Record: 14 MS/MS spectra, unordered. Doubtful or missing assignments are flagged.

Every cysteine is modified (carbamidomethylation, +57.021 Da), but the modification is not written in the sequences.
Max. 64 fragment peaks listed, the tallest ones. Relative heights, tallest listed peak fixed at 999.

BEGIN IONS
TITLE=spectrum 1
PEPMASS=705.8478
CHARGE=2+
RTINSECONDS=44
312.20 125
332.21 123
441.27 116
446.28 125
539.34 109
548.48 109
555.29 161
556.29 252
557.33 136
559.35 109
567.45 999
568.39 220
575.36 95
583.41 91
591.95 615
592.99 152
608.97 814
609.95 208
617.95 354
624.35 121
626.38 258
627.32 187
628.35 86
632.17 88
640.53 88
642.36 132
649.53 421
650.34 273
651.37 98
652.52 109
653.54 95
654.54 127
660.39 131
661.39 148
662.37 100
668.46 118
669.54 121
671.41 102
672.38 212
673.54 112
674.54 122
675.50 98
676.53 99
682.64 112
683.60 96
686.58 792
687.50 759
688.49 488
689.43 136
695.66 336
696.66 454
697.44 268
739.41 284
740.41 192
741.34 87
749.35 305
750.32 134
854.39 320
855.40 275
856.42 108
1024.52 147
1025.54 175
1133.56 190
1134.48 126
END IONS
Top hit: IN[Deamidated]SAGLDLANEHR (confidence 95%)
Modifications: deamidation on N2; Chemical formula: C58H95N19O22
Peak annotations: y11^2 at 591.95, prec-H2O^2 at 696.66, y12^2 at 649.53, y7 at 854.39, y6 at 739.41, y5 at 626.38, b7 at 672.38, y4 at 555.29, y9 at 1024.52, y2 at 312.20, y3 at 441.27, b7 isotope at 673.54, y10^2 at 548.48

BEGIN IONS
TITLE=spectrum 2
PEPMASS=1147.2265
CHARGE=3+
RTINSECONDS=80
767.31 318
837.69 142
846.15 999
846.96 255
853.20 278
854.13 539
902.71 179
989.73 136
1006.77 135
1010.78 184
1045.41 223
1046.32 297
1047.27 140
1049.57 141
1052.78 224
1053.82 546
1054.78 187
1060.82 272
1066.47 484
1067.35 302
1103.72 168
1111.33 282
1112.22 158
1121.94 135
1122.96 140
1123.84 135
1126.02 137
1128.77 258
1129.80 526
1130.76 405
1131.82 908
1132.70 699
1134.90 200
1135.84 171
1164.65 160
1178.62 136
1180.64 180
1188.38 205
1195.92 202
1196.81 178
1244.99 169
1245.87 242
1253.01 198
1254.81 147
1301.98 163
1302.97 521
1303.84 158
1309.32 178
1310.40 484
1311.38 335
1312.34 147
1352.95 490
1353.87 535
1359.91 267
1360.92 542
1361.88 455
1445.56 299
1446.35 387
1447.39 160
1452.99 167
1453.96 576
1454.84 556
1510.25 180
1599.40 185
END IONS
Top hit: unknown

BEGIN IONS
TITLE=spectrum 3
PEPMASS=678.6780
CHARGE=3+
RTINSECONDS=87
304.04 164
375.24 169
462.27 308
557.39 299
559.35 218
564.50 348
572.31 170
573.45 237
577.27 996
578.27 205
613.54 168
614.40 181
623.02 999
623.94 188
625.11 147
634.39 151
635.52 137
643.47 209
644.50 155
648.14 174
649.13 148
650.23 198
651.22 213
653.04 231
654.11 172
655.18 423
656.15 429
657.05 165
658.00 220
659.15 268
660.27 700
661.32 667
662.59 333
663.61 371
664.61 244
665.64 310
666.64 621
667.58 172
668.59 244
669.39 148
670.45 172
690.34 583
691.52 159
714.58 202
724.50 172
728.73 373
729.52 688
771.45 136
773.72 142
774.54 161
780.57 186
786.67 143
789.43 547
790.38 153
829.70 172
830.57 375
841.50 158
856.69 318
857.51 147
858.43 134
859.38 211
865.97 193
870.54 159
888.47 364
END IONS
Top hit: Q[Deamidated]TDELTGLSSLVVLDSAER (confidence 65%) / QTDELTGLSSLVVLDSAER selected as M+1 (confidence 15%)
Either deamidation, or the instrument picked a heavier isotope.
Peak annotations (first sequence): y5 at 577.27, b14^2 at 729.52, y6 at 690.34, y7 at 789.43, b16^2 at 830.57, y8 at 888.47, y4 at 462.27, b8 at 859.38, y5 isotope at 578.27, b17^2 at 865.97, y15^2 at 780.57, y3 at 375.24, y2 at 304.04, y6 isotope at 691.52, y7 isotope at 790.38, y7-H2O or y15-H2O^2 at 771.45

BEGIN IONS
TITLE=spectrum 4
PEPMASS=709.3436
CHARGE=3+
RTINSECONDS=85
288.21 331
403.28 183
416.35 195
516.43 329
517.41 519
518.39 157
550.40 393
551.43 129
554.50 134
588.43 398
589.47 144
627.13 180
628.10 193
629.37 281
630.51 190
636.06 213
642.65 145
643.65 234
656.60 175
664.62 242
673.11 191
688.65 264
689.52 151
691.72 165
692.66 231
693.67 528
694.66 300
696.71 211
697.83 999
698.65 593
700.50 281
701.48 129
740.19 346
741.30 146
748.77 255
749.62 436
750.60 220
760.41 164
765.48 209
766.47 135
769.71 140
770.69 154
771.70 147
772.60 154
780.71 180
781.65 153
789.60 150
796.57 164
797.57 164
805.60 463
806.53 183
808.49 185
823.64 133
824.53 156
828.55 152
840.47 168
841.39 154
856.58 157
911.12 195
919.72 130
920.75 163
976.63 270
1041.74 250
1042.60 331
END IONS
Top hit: DGQYYLTEQ[Deamidated]QAQAILDLR (confidence 35%) / DGQYYLTEQQ[Deamidated]AQAILDLR (confidence 25%)
The peaks do not settle the modification site.
Peak annotations (first sequence): y12^2 at 693.67, b14^2 at 805.60, b13^2 at 749.62, b9^2 at 550.40, b6 at 740.19, y2 at 288.21, y4 at 516.43, y5 at 629.37, y6 at 700.50, b17^2 at 976.63, y11^2 at 643.65, y3 at 403.28, b5 at 627.13, y7 at 828.55, b6 isotope at 741.30, y6 isotope at 701.48

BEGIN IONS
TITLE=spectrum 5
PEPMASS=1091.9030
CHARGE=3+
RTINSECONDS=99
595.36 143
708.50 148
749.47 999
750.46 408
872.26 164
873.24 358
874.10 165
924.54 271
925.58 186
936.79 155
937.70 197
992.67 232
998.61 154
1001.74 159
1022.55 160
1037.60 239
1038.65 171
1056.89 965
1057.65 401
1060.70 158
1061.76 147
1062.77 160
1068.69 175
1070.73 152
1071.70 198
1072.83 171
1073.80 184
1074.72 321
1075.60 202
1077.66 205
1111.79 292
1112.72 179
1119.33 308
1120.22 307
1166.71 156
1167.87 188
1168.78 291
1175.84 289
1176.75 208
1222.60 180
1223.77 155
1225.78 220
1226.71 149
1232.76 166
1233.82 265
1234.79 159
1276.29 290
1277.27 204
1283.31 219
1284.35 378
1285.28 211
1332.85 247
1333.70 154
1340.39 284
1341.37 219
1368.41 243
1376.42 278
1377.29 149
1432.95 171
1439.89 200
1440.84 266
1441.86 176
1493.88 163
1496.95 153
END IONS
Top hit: APILEALN[Deamidated]DLGYEKPSPIQAECIPHLLGGR selected as M+1 (confidence 70%) / APILEALNDLGYEKPSPIQAECIPHLLGGR selected as M+2 (confidence 10%) / APILEALNDLGYEKPSPIQ[Deamidated]AECIPHLLGGR selected as M+1 (confidence 10%)
Either deamidation, or the instrument picked a heavier isotope.
Peak annotations (first sequence): y7 at 749.47, y7 isotope at 750.46, y16^2 at 873.24, y20^2 at 1111.79, y22^2 at 1225.78, y23^2 at 1283.31, y26^2 at 1439.89, y11 at 1222.60, y9 at 1022.55, y18^2 at 1001.74, y11 isotope at 1223.77, b7 at 708.50, b6 at 595.36

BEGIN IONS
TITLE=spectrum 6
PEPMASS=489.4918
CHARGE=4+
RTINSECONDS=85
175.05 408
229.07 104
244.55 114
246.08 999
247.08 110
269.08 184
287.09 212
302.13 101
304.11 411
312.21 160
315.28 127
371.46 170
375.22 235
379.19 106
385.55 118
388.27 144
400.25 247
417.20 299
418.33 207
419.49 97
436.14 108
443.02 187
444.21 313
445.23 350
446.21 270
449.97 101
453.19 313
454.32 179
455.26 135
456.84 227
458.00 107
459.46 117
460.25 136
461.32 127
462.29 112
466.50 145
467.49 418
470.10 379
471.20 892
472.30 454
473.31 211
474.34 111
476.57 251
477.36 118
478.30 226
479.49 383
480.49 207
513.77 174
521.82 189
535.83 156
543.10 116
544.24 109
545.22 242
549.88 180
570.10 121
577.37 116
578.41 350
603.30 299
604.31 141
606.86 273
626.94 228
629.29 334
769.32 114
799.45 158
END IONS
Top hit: HNDFDLNWIPVDAIER selected as M+1 (confidence 99%)
Modifications: none; Chemical formula: C88H128N24O27
Peak annotations: y4-NH3 at 471.20, y2 at 304.11, y1 at 175.05, b9^2 at 578.41, b5 at 629.29, y5 at 603.30, y3 at 417.20, y10^2 at 606.86, b10^2 at 626.94, y8^2 at 456.84, y2-NH3 at 287.09, b8^2 at 521.82, y9^2 at 549.88, y7 at 799.45, y5 isotope at 604.31, b5^2 at 315.28, b13^2 at 769.32

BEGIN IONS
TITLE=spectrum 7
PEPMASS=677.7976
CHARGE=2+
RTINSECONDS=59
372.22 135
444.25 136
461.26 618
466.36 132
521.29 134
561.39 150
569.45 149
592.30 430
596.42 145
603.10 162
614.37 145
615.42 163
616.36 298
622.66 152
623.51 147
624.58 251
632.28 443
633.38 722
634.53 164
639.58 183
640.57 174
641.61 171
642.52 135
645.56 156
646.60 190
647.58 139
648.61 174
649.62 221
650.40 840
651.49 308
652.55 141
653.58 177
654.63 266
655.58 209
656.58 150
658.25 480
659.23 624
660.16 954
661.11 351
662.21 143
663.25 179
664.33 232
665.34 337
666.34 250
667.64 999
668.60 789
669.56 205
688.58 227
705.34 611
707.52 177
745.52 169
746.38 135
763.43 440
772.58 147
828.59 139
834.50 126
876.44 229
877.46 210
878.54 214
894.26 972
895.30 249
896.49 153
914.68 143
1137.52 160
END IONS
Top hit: ATSFNELMNQ[Deamidated]QA (confidence 50%) / ATSFNELMN[Deamidated]QQA (confidence 40%)
The peaks do not settle the modification site.
Peak annotations (first sequence): b6 at 650.40, y4 at 461.26, y6 at 705.34, b6-H2O at 632.28, b7 at 763.43, y5 at 592.30, b6 isotope at 651.49, b8-H2O at 876.44, b10 at 1137.52, y4-NH3 at 444.25, b5 at 521.29, y7 at 834.50

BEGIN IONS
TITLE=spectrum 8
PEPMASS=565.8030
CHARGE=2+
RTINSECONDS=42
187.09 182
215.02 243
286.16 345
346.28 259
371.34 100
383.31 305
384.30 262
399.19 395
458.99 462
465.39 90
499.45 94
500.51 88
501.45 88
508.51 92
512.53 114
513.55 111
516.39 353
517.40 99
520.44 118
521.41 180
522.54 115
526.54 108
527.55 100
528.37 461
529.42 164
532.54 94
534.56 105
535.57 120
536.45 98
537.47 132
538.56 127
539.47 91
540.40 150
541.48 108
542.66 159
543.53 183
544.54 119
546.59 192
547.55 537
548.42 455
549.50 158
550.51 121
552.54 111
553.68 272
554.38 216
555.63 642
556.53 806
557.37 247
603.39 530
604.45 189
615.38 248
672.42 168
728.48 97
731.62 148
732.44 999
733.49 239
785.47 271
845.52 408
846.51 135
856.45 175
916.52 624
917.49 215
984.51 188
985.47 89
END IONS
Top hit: DVALQ[Deamidated]SGLAQK (confidence 99%)
Modifications: deamidation on Q5; Chemical formula: C48H83N13O18
Peak annotations: y7 at 732.44, prec-H2O^2 at 556.53, y9 at 916.52, y6 at 603.39, y9^2 at 458.99, b5 at 528.37, y8 at 845.52, b4 at 399.19, y5 at 516.39, b3 at 286.16, b8 at 785.47, y3 at 346.28, b6 at 615.38, b2 at 215.02, y7 isotope at 733.49, y9 isotope at 917.49, y6 isotope at 604.45, b10 at 984.51, a2 at 187.09, b9 at 856.45, b7 at 672.42, b5 isotope at 529.42, y8 isotope at 846.51, a4 at 371.34, y5 isotope at 517.40, y10^2 at 508.51, b10 isotope at 985.47

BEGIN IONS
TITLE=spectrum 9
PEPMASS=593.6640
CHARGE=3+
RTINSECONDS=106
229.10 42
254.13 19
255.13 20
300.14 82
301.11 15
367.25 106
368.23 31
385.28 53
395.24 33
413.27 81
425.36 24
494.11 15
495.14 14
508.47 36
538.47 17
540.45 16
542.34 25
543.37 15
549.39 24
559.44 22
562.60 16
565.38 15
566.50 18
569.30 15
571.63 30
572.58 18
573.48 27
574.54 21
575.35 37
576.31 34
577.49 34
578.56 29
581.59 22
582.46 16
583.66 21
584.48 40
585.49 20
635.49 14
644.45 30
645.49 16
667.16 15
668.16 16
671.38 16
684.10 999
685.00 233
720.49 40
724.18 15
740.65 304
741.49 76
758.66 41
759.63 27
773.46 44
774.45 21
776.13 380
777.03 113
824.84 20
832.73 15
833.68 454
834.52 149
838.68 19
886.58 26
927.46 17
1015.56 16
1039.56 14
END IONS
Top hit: LN[Deamidated]ALPDVLEQFIHLR (confidence 98%)
Modifications: deamidation on N2; Chemical formula: C82H131N21O23
Peak annotations: y11^2 at 684.10, y14^2 at 833.68, y13^2 at 776.13, y12^2 at 740.65, b3 at 300.14, b4 at 413.27, b2 at 229.10, b4-H2O at 395.24, y3 at 425.36

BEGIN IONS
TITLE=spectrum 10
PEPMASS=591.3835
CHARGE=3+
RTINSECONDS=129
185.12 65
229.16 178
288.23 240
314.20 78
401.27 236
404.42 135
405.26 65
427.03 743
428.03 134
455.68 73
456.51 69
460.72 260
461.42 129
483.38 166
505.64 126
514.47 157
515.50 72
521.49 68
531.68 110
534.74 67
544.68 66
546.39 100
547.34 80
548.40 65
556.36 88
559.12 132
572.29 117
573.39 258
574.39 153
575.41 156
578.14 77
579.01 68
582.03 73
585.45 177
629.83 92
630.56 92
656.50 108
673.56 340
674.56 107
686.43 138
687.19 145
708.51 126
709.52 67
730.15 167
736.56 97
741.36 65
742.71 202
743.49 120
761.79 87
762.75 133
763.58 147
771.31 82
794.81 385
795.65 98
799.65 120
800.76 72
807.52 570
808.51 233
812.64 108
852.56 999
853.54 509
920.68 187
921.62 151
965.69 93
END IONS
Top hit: ALQ[Deamidated]LPIAVLPVAALLLR (confidence 95%)
Modifications: deamidation on Q3; Chemical formula: C85H150N20O20
Peak annotations: y8 at 852.56, y8^2 at 427.03, b8 at 807.52, y8 isotope at 853.54, y15^2 at 794.81, y13^2 at 673.56, b9^2 at 460.72, y2 at 288.23, y3 at 401.27, b8 isotope at 808.51, b9 at 920.68, y5 at 585.45, y14^2 at 730.15, y9^2 at 483.38, y4 at 514.47, b14^2 at 686.43, b8^2 at 404.42, b11^2 at 559.12, b7 at 708.51, b16^2 at 799.65, y6 at 656.50, y9 at 965.69, b13^2 at 629.83, b3 at 314.20, y4 isotope at 515.50, b7 isotope at 709.52, b2 at 185.12

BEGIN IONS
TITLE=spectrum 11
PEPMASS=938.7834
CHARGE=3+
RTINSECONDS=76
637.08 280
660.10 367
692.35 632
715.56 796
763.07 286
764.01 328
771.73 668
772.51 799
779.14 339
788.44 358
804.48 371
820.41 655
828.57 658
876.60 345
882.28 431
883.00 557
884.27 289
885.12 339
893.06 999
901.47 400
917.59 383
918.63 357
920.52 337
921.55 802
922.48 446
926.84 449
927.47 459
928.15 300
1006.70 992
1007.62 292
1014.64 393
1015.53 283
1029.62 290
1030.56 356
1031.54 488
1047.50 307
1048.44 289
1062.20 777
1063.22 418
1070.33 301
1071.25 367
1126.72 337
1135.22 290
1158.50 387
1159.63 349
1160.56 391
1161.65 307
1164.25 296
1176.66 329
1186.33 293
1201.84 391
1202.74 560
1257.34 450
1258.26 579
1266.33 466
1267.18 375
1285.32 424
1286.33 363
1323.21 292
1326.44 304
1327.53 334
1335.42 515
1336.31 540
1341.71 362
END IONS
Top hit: AVIESENSAERDQ[Ammonia-loss]LLENLQEGMEVK (confidence 25%) / AVIESEN[Ammonia-loss]SAERDQLLENLQEGMEVK (confidence 15%) / AVIESENSAERDQLLEN[Ammonia-loss]LQEGMEVK (confidence 15%)
The peaks do not settle the modification site.
Peak annotations (first sequence): y15^2 at 893.06, b19^2 at 1062.20, y7 at 820.41, y6 at 692.35, y22^2 at 1266.33, b23^2 at 1285.32, b9 at 901.47, y21^2 at 1201.84, b10 at 1030.56, b20^2 at 1126.72, y10 at 1176.66, y9 at 1047.50, y9-H2O at 1029.62

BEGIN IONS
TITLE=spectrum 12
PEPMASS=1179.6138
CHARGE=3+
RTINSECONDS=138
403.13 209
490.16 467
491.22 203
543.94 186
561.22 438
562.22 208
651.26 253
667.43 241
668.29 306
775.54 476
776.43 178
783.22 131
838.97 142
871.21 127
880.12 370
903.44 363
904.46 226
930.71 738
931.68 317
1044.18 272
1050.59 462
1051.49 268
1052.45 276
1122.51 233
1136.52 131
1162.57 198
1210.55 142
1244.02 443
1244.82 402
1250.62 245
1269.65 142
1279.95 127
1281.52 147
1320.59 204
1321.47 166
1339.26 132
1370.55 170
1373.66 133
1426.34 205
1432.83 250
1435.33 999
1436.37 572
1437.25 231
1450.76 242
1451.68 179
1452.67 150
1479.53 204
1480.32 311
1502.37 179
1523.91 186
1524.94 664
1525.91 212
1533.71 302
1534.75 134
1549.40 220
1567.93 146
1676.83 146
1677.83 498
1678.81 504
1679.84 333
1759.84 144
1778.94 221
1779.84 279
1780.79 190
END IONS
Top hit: DQLN[Deamidated]PVPAM[Oxidation]LLGALNLTPIEVAQAFQTIASGGNR (confidence 35%) / DQ[Deamidated]LNPVPAM[Oxidation]LLGALNLTPIEVAQAFQTIASGGNR (confidence 30%) / DQLNPVPAM[Oxidation]LLGALNLTPIEVAQ[Deamidated]AFQTIASGGNR (confidence 5%) / DQLNPVPAM[Oxidation]LLGALNLTPIEVAQAFQ[Deamidated]TIASGGNR (confidence 5%)
The peaks do not settle the modification site.
Peak annotations (first sequence): y28^2 at 1435.33, y18^2 at 930.71, b16 isotope at 1678.81, b16 at 1677.83, y8 at 775.54, y5 at 490.16, y10 at 1050.59, b24^2 at 1244.02, y6 at 561.22, y17^2 at 880.12, y9 at 903.44, b6 at 668.29, y30^2 at 1533.71, b17 isotope at 1779.84, y20^2 at 1044.18, y10 isotope at 1051.49, b6-NH3 at 651.26, b14 at 1450.76, y9 isotope at 904.46, b17 at 1778.94, y4 at 403.13, y6 isotope at 562.22, y28-H2O^2 at 1426.34, y13 at 1320.59, y5 isotope at 491.22, b14 isotope at 1451.68, y8 isotope at 776.43, y13 isotope at 1321.47, b30^2 at 1567.93

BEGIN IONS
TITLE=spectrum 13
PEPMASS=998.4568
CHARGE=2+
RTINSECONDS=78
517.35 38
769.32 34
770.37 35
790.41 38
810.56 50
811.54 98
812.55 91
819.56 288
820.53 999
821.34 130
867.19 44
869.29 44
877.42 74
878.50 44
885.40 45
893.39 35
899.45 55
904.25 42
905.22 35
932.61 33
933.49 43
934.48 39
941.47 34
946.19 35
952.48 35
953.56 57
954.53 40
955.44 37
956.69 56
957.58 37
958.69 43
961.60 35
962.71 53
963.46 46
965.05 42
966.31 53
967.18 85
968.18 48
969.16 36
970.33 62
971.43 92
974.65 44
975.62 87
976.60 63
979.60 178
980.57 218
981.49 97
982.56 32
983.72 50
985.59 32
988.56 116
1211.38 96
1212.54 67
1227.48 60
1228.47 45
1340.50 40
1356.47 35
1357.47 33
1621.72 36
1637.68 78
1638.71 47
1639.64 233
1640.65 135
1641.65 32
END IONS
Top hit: GEGIPW[Oxidation]EGNYSSWLEQK (confidence 35%) / GEGIP[Oxidation]WEGNYSSWLEQK (confidence 15%) / GEGIPWEGNYSSW[Oxidation]LEQK (confidence 5%)
The peaks do not settle the modification site.
Peak annotations (first sequence): y13^2 at 820.53, y13 at 1639.64, y13 isotope at 1640.65, y13-H2O^2 at 811.54, y10 at 1211.38, y7 at 877.42, y10 isotope at 1212.54, y7 isotope at 878.50, y11 at 1340.50, y4 at 517.35, y6 at 790.41, y13-H2O at 1621.72

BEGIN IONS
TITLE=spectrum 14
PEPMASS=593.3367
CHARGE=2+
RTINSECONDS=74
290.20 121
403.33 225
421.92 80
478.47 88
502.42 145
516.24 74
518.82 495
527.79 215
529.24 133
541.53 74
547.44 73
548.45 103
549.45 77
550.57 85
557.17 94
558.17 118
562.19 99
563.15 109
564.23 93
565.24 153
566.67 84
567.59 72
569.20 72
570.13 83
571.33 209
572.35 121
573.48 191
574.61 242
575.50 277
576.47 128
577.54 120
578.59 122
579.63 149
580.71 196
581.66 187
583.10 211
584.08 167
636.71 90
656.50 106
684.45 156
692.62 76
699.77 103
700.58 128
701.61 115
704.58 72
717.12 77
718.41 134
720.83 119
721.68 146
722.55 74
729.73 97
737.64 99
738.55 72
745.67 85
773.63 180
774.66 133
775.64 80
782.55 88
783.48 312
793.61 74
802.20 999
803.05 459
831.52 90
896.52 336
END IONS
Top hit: LIEQ[Deamidated]QAVISAL (confidence 45%) / LIEQQ[Deamidated]AVISAL (confidence 15%)
The peaks do not settle the modification site.
Peak annotations (first sequence): b8 at 896.52, b7 at 783.48, y4 at 403.33, y6 at 573.48, b6 at 684.45, y5 at 502.42, y3 at 290.20

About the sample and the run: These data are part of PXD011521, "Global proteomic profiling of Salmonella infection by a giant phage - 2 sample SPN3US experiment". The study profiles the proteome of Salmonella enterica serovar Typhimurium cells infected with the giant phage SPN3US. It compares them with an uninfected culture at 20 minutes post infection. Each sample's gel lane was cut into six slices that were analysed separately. Digestion enzyme: trypsin. Acquisition was done on LTQ Orbitrap Velos. The fragment scans are low resolution (about ±0.5 m/z).